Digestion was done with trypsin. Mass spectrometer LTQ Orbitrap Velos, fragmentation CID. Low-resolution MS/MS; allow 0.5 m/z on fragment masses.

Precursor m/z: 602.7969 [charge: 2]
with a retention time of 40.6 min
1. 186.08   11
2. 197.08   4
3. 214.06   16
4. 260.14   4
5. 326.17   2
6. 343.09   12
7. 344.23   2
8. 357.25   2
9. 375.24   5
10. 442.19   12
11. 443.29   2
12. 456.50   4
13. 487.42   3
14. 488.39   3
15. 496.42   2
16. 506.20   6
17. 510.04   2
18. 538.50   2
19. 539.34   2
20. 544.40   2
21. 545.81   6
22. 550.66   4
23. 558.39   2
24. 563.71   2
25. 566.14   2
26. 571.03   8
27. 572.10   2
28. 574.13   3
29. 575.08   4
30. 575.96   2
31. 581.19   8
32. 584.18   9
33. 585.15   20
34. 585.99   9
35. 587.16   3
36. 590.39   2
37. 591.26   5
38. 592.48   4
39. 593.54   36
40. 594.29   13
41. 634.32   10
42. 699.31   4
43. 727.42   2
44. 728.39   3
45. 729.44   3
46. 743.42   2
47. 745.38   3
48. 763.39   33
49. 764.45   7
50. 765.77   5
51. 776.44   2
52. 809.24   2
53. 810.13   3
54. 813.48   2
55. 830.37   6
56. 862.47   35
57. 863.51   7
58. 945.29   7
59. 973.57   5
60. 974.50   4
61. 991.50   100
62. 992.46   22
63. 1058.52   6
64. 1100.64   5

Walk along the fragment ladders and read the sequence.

Precursor at m/z 602.7969 and 2+, hence neutral mass 1203.579 Da.

y series | from C-terminus | start H2O + H+ (19.018):
y2 260.14: +241.12 = a gap, perhaps K/Q + L/I
y3 375.24: +115.10 = D
y4 506.20: +130.96 = M
y5 634.32: +128.12 = K/Q
y6 763.39: +129.07 = E
y7 862.47: +99.08 = V
y8 991.50: +129.03 = E
From the last y ion to the whole peptide (MH+): 213.09 = a gap, perhaps G + R, or N + V

Reading the b ions from the N-terminus, with a proton (1.007) as the start:
b2 214.06: +213.05 = a gap, perhaps G + R, or N + V
b3 343.09: +129.03 = E
b4 442.19: +99.10 = V
b6 699.31: +257.12 = a gap, perhaps A + W, or E + K/Q, or R + T
b7 830.37: +131.06 = M
b8 945.29: +114.92 = D
b9 1058.52: +113.23 = L/I
Difference between MH+ less water and the last b ion: 128.06 = K/Q

What the steps support is <213.05>EVE(K/Q)MDL(K/Q); they leave the rest open. L stands for leucine or isoleucine, which have the same mass.

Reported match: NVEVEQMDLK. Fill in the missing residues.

Gap 213.05 -> NV (213.111)
The peptide's calculated mass is 1203.581 Da.

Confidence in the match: 99%
Matched peaks: y2 +LK = 260.14, y3 +D = 375.24, y4 +M = 506.20, y5 +Q = 634.32, y6 +E = 763.39, y7 +V = 862.47, y8 +E = 991.50, y9(2+) +V = 545.81, b2 +NV = 214.06, b3 +E = 343.09, b4 +V = 442.19, b6 +EQ = 699.31, b7 +M = 830.37, b8 +D = 945.29, b9 +L = 1058.52, y3-H2O = 357.25, y6-H2O = 745.38, b2-NH3 = 197.08, b3-NH3 = 326.17, a2 = 186.08, parent-H2O(2+) = 593.54, b4 isotope = 443.29, y6 isotope = 764.45, y7 isotope = 863.51, y8 isotope = 992.46